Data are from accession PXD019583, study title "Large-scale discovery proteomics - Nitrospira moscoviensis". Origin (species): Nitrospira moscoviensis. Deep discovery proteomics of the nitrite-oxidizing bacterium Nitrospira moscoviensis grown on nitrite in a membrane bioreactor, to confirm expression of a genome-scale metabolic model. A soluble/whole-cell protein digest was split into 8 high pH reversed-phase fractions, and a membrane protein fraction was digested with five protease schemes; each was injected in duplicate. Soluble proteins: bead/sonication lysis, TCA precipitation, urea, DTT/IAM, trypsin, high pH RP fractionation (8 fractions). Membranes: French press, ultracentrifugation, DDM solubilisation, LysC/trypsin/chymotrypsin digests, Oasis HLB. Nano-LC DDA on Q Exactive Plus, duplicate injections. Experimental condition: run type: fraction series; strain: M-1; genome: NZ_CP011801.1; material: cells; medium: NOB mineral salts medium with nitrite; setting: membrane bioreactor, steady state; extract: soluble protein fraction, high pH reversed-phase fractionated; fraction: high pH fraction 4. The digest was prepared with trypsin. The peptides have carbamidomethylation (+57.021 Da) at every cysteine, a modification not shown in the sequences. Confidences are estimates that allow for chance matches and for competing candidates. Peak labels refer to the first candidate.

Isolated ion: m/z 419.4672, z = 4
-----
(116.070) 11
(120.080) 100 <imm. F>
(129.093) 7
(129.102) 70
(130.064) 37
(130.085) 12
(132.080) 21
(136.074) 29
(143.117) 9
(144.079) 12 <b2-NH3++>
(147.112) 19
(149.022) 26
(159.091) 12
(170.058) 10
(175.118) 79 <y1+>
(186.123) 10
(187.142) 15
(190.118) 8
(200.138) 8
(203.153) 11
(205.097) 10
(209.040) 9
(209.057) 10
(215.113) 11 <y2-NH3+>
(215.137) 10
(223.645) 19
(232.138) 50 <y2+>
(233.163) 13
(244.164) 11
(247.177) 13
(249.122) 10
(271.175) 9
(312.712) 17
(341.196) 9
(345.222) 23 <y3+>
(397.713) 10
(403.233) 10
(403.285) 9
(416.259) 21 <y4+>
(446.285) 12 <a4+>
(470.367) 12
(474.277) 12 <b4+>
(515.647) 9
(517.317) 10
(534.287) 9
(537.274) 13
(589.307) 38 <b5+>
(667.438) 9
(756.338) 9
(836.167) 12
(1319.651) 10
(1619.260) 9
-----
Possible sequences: {"FRGLDPSKQDDAIGR": "fairly high, 90%"}
Share of listed intensity explained: 38% | Cleavages seen: 6 of 14 | Protein: Dyp-type peroxidase (NITMOv2_0083, A0A0K2G6G9) | Position in protein: 174-188 | Organism: Nitrospira moscoviensis | Measured neutral mass: 1673.840 Da